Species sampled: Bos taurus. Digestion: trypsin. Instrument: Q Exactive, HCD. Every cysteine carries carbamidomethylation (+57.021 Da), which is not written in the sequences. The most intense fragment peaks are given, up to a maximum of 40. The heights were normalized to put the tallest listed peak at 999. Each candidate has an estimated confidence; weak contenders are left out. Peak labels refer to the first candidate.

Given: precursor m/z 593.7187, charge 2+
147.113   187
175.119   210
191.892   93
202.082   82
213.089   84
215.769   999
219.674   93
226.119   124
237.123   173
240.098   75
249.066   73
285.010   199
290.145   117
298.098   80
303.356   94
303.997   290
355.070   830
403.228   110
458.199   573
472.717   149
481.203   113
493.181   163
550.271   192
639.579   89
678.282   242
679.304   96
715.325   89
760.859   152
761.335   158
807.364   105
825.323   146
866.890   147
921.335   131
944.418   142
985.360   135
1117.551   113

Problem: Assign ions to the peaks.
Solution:
175.119	y1 +R
290.145	y2 +D
403.228	y3 +L
678.282	y5 +DC
825.323	y6 +M[Oxidation]
985.360	y7 +C
493.181	y7^2
202.082	b2 +SN

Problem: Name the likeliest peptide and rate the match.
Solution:
1. SNCM[Oxidation]DCLDR [99%]

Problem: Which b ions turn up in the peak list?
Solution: b2.